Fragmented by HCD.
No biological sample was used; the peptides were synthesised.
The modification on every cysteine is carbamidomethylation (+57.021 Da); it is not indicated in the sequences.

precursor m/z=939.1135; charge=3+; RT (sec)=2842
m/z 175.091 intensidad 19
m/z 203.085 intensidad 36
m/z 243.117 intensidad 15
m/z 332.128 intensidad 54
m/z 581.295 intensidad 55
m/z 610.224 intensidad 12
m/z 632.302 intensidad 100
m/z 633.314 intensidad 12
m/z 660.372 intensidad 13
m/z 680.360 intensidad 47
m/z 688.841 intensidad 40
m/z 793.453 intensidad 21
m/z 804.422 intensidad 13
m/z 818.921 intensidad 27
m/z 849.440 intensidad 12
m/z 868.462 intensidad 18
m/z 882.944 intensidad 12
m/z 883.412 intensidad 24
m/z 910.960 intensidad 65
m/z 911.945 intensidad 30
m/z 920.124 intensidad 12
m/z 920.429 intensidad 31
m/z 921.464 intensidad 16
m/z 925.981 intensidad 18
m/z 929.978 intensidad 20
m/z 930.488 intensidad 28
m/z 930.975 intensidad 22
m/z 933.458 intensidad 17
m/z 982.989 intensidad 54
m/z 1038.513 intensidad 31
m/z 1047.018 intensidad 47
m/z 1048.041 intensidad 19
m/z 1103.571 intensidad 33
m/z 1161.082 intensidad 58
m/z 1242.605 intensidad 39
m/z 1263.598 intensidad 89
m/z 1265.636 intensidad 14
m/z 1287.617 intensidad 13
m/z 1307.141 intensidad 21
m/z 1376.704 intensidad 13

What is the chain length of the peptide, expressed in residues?
Number of residues: 23.

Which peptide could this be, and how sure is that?
MAEYDLQNDVFIIPDQETKNEFR
Reliability: 99%

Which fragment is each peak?
y10 = 1263.598; y10^2+ = 632.302; y11 = 1376.704; y11^2+ = 688.841; y13^2+ = 818.921; y14^2+ = 868.462; y15^2+ = 925.981; y16^2+ = 982.989; y17^2+ = 1047.018; y18^2+ = 1103.571; y19^2+ = 1161.082; y20^2+ = 1242.605; y21^2+ = 1307.141; b2 = 203.085; b3 = 332.128; b5 = 610.224; y17-NH3^2+ = 1038.513; a2 = 175.091

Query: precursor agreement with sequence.
Computed m/z 939.1130, giving +0.6 ppm error.